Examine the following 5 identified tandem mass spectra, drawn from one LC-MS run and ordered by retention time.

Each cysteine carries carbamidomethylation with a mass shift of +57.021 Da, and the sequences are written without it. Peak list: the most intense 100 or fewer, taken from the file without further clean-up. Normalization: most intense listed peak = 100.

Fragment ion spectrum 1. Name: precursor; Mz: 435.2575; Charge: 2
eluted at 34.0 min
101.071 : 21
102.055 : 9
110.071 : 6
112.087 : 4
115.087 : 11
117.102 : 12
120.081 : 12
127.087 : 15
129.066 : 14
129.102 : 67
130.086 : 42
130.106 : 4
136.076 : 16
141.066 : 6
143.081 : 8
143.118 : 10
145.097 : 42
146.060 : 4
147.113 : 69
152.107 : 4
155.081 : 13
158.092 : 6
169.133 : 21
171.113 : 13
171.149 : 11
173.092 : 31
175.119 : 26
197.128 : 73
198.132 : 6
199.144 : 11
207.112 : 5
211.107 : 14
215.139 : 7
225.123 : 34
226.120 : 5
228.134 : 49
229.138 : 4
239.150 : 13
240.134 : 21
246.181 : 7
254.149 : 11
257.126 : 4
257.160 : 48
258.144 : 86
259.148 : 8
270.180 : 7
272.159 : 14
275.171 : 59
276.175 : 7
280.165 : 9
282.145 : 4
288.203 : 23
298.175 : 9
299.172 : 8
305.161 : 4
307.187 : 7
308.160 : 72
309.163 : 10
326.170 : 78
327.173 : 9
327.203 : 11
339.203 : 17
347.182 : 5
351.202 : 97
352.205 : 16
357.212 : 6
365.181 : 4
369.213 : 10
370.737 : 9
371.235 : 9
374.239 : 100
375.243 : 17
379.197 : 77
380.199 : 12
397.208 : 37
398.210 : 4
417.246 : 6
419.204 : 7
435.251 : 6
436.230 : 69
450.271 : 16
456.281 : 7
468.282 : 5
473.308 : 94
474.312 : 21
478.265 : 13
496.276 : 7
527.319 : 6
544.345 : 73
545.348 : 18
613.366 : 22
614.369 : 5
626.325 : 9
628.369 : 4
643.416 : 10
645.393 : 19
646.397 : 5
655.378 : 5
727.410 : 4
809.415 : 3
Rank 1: E[Dehydrated]LTAVVQK
Probability: 0.85
Modifications: dehydration on E1 | From protein: Small ribosomal subunit protein uS3 (RPS3, P23396) | Neutral mass: 868.500 Da
Marked peaks: 147.11 y_1; 275.17 y_2; 374.24 y_3; 473.31 y_4; 544.35 y_5; 645.39 y_6; 225.12 b_2; 326.17 b_3; 397.21 b_4; 496.28 b_5; 129.10 y_1-H2O; 130.09 y_1-NH3; 257.16 y_2-H2O; 258.14 y_2-NH3; 357.21 y_3-NH3; 456.28 y_4-NH3; 527.32 y_5-NH3; 628.37 y_6-NH3; 370.74 y_7-H2O 2+; 207.11 b_2-H2O; 308.16 b_3-H2O; 379.20 b_4-H2O; 478.27 b_5-H2O; 197.13 a_2; 298.18 a_3; 369.21 a_4; 468.28 a_5; 143.12 internal AV-CO; 145.10 internal TA-CO; 155.08 internal TA-H2O; 171.11 internal AV; 171.15 internal VV-CO; 173.09 internal TA; 199.14 internal VV; 215.14 internal LT; 228.13 internal VQ; 254.15 internal TAV-H2O; 270.18 internal AVV; 272.16 internal TAV; 327.20 internal VVQ; 101.07 imm. Q; 130.11 y_1-H2O isotope; 198.13 a_2 isotope; 229.14 internal VQ isotope; 259.15 y_2-NH3 isotope; 276.18 y_2 isotope; 309.16 b_3-H2O isotope; 327.17 b_3 isotope; 375.24 y_3 isotope; 380.20 b_4-H2O isotope; 398.21 b_4 isotope; 474.31 y_4 isotope; 545.35 y_5 isotope; 646.40 y_6 isotope

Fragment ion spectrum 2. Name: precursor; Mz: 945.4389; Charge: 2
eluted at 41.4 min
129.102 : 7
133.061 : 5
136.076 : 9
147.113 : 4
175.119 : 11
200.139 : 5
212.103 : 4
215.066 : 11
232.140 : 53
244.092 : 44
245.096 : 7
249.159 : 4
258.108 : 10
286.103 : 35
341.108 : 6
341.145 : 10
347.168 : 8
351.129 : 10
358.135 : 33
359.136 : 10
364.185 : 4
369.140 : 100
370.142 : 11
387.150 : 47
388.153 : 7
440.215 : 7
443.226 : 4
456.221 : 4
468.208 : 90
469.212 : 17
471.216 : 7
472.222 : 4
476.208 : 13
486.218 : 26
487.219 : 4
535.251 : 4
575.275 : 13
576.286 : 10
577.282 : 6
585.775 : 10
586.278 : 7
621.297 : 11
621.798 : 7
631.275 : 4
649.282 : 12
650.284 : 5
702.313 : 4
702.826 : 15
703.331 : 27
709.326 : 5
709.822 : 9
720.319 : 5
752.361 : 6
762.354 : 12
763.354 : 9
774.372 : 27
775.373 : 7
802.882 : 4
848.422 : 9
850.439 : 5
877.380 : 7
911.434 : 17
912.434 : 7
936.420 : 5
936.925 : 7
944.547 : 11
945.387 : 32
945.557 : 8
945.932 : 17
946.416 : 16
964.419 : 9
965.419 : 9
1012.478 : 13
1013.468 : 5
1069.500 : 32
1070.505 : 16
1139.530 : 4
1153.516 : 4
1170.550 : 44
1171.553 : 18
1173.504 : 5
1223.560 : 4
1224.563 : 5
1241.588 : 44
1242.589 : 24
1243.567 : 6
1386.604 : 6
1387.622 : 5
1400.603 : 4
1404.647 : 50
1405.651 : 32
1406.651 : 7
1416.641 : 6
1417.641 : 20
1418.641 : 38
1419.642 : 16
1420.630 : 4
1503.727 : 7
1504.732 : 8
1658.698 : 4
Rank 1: [Formyl]-EGATVYATGTHAQVEDGR
Probability: 0.90
Modifications: formylation on the N-terminus | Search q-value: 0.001 | From protein: Pyrroline-5-carboxylate reductase 1, mitochondrial (PYCR1, P32322) | Neutral mass: 1888.863 Da
Marked peaks: 175.12 y_1; 232.14 y_2; 347.17 y_3; 476.21 y_4; 575.28 y_5; 703.33 y_6; 774.37 y_7; 911.43 y_8; 1012.48 y_9; 1069.50 y_10; 535.25 y_10 2+; 1170.55 y_11; 585.78 y_11 2+; 1241.59 y_12; 621.30 y_12 2+; 1404.65 y_13; 702.83 y_13 2+; 1503.73 y_14; 752.36 y_14 2+; 802.88 y_15 2+; 215.07 b_2; 286.10 b_3; 387.15 b_4; 486.22 b_5; 649.28 b_6; 720.32 b_7; 1153.52 y_11-NH3; 1223.56 y_12-H2O; 1224.56 y_12-NH3; 369.14 b_4-H2O; 468.21 b_5-H2O; 631.28 b_6-H2O; 702.31 b_7-H2O; 258.11 a_3; 936.42 precursor-H2O 2+; 364.19 internal TVY; 136.08 imm. Y; 370.14 b_4-H2O isotope; 388.15 b_4 isotope; 469.21 b_5-H2O isotope; 487.22 b_5 isotope; 586.28 y_11 2+ isotope; 621.80 y_12 2+ isotope; 650.28 b_6 isotope; 775.37 y_7 isotope; 912.43 y_8 isotope; 936.93 precursor-H2O 2+ isotope; 1070.51 y_10 isotope; 1171.55 y_11 isotope; 1242.59 y_12 isotope; 1405.65 y_13 isotope; 1406.65 y_13 2nd isotope; 1504.73 y_14 isotope

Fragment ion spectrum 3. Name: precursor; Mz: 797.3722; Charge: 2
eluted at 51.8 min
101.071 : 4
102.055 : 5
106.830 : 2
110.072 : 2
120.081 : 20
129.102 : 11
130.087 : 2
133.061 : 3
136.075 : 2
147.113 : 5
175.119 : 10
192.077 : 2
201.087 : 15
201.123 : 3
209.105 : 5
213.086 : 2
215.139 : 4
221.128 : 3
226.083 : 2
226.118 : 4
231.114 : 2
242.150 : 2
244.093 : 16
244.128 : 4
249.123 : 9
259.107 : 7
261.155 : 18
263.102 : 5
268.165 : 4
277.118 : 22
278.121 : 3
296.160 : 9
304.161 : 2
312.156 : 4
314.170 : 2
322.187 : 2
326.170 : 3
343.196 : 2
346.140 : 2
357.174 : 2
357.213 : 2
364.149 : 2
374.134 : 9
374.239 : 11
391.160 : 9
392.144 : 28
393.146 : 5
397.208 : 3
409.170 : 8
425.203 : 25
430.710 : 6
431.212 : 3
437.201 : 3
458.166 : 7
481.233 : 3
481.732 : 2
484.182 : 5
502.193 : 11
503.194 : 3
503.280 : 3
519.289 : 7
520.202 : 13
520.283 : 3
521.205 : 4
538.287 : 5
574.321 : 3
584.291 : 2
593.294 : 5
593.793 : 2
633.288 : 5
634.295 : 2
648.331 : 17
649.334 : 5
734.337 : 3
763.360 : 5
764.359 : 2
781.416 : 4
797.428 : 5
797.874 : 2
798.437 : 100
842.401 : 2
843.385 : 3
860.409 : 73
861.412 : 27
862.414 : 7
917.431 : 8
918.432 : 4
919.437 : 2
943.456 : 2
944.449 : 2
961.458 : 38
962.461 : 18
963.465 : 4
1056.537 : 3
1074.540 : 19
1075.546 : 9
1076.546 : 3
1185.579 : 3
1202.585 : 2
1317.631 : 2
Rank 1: [Formyl]-TFDQLTPDESKER
Probability: 0.85
Modifications: formylation on the N-terminus | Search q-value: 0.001 | From protein: Reticulocalbin-1 (RCN1, Q15293) | Neutral mass: 1592.730 Da
Marked peaks: 175.12 y_1; 304.16 y_2; 519.29 y_4; 648.33 y_5; 763.36 y_6; 860.41 y_7; 430.71 y_7 2+; 961.46 y_8; 481.23 y_8 2+; 1074.54 y_9; 1317.63 y_11; 277.12 b_2; 392.14 b_3; 520.20 b_4; 633.29 b_5; 734.34 b_6; 842.40 y_7-H2O; 843.39 y_7-NH3; 943.46 y_8-H2O; 1056.54 y_9-H2O; 1185.58 y_10-NH3; 593.29 y_10-NH3 2+; 259.11 b_2-H2O; 374.13 b_3-H2O; 502.19 b_4-H2O; 102.06 a_1; 249.12 a_2; 364.15 a_3; 213.09 internal PD; 215.14 internal LT; 242.15 internal QL; 244.09 internal DQ; 263.10 internal FD; 343.20 internal QLT; 357.17 internal DQL; 391.16 internal FDQ; 101.07 imm. Q; 120.08 imm. F; 278.12 b_2 isotope; 393.15 b_3 isotope; 431.21 y_7 2+ isotope; 481.73 y_8 2+ isotope; 503.19 b_4-H2O isotope; 521.21 b_4 isotope; 593.79 y_10-NH3 2+ isotope; 634.30 b_5 isotope; 649.33 y_5 isotope; 764.36 y_6 isotope; 861.41 y_7 isotope; 862.41 y_7 2nd isotope; 962.46 y_8 isotope; 963.47 y_8 2nd isotope; 1075.55 y_9 isotope; 1076.55 y_9 2nd isotope

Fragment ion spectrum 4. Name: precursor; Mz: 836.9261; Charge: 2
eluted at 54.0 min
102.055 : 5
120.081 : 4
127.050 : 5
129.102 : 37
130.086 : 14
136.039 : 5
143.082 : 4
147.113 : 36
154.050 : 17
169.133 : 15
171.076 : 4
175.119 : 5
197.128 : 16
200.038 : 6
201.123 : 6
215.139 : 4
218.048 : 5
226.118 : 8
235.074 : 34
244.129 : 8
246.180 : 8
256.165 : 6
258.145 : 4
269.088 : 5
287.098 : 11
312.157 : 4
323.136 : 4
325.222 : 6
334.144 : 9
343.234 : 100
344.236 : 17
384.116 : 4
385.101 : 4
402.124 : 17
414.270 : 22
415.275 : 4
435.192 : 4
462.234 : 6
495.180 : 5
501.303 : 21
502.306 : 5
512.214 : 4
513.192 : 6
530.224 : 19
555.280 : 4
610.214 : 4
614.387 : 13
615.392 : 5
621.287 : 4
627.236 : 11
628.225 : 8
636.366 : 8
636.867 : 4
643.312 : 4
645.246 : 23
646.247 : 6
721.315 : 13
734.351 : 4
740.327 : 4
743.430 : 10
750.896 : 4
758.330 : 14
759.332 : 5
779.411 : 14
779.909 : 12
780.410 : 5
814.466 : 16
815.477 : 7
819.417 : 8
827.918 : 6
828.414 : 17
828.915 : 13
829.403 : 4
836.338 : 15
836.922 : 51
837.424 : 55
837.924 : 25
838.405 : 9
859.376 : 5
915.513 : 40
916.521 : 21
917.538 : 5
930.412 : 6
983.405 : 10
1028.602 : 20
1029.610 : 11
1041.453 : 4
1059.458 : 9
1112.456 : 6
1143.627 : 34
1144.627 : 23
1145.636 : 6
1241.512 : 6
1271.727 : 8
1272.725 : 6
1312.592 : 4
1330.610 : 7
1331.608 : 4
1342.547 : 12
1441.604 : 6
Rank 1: N[Deamidated]GNDKDITAELSAPVK
Probability: 0.99
Modifications: deamidation on N1 | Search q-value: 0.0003 | From protein: Aftiphilin (AFTPH, Q6ULP2) | Neutral mass: 1671.838 Da
Marked peaks: 147.11 y_1; 246.18 y_2; 343.23 y_3; 414.27 y_4; 501.30 y_5; 614.39 y_6; 743.43 y_7; 814.47 y_8; 915.51 y_9; 1028.60 y_10; 1143.63 y_11; 1271.73 y_12; 636.37 y_12 2+; 750.90 y_14 2+; 779.41 y_15 2+; 287.10 b_3; 402.12 b_4; 530.22 b_5; 645.25 b_6; 758.33 b_7; 859.38 b_8; 930.41 b_9; 1059.46 b_10; 1330.61 b_13; 129.10 y_1-H2O; 130.09 y_1-NH3; 325.22 y_3-H2O; 269.09 b_3-H2O; 384.12 b_4-H2O; 385.10 b_4-NH3; 512.21 b_5-H2O; 513.19 b_5-NH3; 627.24 b_6-H2O; 628.23 b_6-NH3; 740.33 b_7-H2O; 1041.45 b_10-H2O; 621.29 b_12-H2O 2+; 1312.59 b_13-H2O; 827.92 precursor-H2O 2+; 828.41 precursor-NH3 2+; 836.92 precursor 2+; 169.13 internal PV-CO; 197.13 internal PV; 201.12 internal LS; 215.14 internal IT; 244.13 internal DK; 102.06 imm. E; 344.24 y_3 isotope; 415.28 y_4 isotope; 502.31 y_5 isotope; 615.39 y_6 isotope; 636.87 y_12 2+ isotope; 646.25 b_6 isotope; 759.33 b_7 isotope; 779.91 y_15 2+ isotope; 780.41 y_15 2+ 2nd isotope; 815.48 y_8 isotope; 828.92 precursor-NH3 2+ isotope; 837.42 precursor 2+ isotope; 837.92 precursor 2+ 2nd isotope; 916.52 y_9 isotope; 1029.61 y_10 isotope; 1144.63 y_11 isotope; 1145.64 y_11 2nd isotope; 1272.73 y_12 isotope; 1331.61 b_13 isotope

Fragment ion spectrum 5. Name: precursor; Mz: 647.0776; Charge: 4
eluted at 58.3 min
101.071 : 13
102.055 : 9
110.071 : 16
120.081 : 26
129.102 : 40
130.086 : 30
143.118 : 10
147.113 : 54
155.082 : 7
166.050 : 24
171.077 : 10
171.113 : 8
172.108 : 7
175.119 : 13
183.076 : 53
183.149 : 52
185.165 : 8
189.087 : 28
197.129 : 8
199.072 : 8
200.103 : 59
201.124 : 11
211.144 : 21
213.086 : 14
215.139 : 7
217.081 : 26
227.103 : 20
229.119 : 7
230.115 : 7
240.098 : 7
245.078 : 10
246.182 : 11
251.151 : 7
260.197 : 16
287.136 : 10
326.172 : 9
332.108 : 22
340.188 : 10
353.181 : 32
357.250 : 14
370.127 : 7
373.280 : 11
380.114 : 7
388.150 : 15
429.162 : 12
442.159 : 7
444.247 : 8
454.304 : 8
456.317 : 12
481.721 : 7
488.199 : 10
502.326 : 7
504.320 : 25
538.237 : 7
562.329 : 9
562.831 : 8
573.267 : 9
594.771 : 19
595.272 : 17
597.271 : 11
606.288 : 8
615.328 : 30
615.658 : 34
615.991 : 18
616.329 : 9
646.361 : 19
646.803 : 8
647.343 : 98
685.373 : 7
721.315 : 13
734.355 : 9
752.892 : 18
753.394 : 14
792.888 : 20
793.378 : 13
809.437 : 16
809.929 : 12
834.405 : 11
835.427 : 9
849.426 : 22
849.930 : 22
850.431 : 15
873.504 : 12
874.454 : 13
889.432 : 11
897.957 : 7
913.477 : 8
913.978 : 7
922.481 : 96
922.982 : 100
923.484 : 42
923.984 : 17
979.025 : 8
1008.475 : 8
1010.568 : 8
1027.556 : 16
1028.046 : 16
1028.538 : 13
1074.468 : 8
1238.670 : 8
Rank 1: AQSEDPLPELHEDLHNEKELIK via the M+1 peak
Probability: 0.99
Modifications: none | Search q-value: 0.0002 | From protein: Nesprin-2 (SYNE2, Q8WXH0) | Neutral mass: 2584.281 Da (M+1 peak)
Marked peaks: 147.11 y_1; 260.20 y_2; 373.28 y_3; 502.33 y_4; 873.50 y_7; 1010.57 y_8; 562.33 y_9 2+; 1238.67 y_10; 752.89 y_12 2+; 809.44 y_13 2+; 922.48 y_15 2+; 615.33 y_15 3+; 979.03 y_16 2+; 1027.56 y_17 2+; 685.37 y_17 3+; 200.10 b_2; 287.14 b_3; 129.10 y_1-H2O; 130.09 y_1-NH3; 913.48 y_15-H2O 2+; 183.08 b_2-NH3; 172.11 a_2; 326.17 internal DPL; 332.11 internal SED; 340.19 internal LPE; 429.16 internal SEDP; 606.29 internal PELHE; 721.32 internal PELHED; 101.07 imm. Q; 102.06 imm. E; 110.07 imm. H; 562.83 y_9 2+ isotope; 615.66 y_15 3+ isotope; 615.99 y_15 3+ 2nd isotope; 616.33 y_15 3+ 3rd isotope; 753.39 y_12 2+ isotope; 913.98 y_15-H2O 2+ isotope; 922.98 y_15 2+ isotope; 923.48 y_15 2+ 2nd isotope; 923.98 y_15 2+ 3rd isotope

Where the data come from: The sample was taken from Homo sapiens. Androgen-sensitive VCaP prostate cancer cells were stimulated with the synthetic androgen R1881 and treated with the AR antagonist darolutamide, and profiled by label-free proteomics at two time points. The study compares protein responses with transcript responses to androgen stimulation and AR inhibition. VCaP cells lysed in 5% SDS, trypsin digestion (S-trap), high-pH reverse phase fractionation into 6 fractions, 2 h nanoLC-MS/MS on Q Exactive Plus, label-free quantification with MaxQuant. Protein digestion was performed with trypsin. These are HCD spectra acquired on Q Exactive Plus.